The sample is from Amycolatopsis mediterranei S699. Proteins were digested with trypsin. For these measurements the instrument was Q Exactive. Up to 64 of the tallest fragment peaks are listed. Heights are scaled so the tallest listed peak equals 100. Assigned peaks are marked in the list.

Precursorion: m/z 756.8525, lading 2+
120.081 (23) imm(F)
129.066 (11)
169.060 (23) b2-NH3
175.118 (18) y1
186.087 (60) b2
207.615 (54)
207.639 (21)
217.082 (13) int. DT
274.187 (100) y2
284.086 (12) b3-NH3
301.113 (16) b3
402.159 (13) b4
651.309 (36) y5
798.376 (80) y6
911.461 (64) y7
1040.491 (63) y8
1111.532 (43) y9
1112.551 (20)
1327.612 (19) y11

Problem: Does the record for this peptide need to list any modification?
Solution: Negative.

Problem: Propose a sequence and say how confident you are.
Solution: GQDTAELFFDDVR
Confidence: very strong, 99%

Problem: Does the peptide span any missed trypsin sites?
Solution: Missed cleavages: none.

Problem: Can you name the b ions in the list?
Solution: b2, b3 and b4.

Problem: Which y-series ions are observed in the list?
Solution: y1, y2, y5, y6, y7, y8, y9 and y11.